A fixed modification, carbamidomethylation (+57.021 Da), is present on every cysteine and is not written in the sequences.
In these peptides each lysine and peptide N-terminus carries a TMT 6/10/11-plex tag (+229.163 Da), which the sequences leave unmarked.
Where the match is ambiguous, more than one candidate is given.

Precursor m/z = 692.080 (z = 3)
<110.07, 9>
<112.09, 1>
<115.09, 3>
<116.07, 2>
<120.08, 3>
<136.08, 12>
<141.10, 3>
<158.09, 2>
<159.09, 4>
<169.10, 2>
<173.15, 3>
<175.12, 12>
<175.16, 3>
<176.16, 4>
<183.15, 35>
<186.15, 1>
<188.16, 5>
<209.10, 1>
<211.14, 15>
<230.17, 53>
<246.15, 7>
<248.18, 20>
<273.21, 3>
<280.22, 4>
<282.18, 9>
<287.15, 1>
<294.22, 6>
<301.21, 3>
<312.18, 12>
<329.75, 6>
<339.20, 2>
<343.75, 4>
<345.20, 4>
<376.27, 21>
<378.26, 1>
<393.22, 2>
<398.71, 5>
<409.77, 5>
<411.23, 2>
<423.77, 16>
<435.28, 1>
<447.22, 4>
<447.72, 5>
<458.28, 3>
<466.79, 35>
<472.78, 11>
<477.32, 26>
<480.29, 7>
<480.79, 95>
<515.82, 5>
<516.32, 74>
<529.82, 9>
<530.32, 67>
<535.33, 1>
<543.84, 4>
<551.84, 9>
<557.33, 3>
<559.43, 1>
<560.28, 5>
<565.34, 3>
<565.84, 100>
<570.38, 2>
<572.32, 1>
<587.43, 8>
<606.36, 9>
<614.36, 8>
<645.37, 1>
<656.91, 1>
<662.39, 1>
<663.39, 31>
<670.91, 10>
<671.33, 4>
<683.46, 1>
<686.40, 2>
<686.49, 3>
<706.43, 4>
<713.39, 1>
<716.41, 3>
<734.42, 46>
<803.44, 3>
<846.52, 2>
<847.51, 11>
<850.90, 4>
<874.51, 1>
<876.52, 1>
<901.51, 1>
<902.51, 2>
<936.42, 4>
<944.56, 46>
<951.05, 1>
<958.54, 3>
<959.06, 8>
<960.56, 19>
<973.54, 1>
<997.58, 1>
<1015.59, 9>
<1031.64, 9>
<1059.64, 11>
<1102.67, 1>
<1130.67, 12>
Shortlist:
  KVCNVAPIAGETK [99%]
Chemical formula: C83[13C]12H163N20[15N]3O25S
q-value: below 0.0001
Protein: Nucleolar GTP-binding protein 2 (Gnl2, Q99LH1)
Location: 334-346
Organism: Mus musculus
Matched peaks:
mz,ion
141.10,AP-CO internal
169.10,AP internal
183.15,PI-CO internal
211.14,PI internal
230.17,whole tag
282.18,API internal
294.22,b1++
339.20,PIAG internal
343.75,b2++
376.27,y1
423.77,b3++
472.78,y7++
477.32,y2
480.79,b4++
530.32,b5++
557.33,b6-NH3++
559.43,a1
565.84,b6++
587.43,b1
606.36,y3
614.36,b7++
645.37,y4-H2O
662.39,b8-NH3++
663.39,y4
670.91,b8++
686.40,p-NH3+++
686.49,b2
706.43,b9++
716.41,y5-H2O
734.42,y5
846.52,b3
847.51,y6
944.56,y7
960.56,b4
997.58,y8-H2O
1015.59,y8
1031.64,a5
1059.64,b5
1102.67,a6
1130.67,b6

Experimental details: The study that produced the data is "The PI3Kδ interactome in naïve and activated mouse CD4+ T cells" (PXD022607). Organism: Mus musculus. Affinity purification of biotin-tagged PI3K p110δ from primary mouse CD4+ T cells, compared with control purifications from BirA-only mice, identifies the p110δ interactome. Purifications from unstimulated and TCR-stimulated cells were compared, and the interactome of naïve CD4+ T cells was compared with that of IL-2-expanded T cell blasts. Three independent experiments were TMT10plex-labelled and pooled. The sample: material: CD4+ T cell blasts; extract: streptavidin affinity purification; mixed: p110δ-AviTag vs control pull-down, unstimulated vs TCR-stimulated. Digested with trypsin. Which instrument and fragmentation? Q Exactive Plus and HCD.